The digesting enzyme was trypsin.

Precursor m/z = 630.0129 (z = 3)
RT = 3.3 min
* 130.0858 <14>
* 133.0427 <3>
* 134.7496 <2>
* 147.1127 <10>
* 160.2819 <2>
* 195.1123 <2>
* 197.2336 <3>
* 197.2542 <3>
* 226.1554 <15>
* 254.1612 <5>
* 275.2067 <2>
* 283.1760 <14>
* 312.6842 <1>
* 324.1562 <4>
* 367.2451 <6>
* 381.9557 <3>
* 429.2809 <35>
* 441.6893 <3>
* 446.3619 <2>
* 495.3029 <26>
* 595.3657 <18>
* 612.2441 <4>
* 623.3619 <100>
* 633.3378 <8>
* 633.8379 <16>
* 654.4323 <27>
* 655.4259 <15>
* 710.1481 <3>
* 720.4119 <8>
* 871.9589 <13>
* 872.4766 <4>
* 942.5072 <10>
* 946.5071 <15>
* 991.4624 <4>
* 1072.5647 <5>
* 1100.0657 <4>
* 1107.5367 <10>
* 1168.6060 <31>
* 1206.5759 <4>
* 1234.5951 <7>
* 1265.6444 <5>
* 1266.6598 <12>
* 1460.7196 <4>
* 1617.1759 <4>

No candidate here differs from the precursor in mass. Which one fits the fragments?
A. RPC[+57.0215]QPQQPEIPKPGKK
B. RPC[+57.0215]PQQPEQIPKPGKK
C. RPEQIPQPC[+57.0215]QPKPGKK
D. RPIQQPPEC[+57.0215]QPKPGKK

Candidate D: RPIQQPPEC[+57.0215]QPKPGKK.

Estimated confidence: high, 99%
Ion assignments: 130.0858 y1-NH3 | 133.0427 imm(C(cam)) | 147.1127 y1 | 195.1123 int. PP | 226.1554 int. PK | 254.1612 b2 | 275.2067 y2 | 283.1760 int. KPG | 324.1562 int. PPE | 367.2451 b3 | 429.2809 y4 | 495.3029 b4 | 595.3657 a5 | 612.2441 int. PPEC[+57.0215]Q | 623.3619 b5 | 633.3378 y11++ | 654.4323 y6 | 720.4119 b6 | 942.5072 y8 | 946.5071 b8 | 1168.6060 y10 | 1234.5951 b10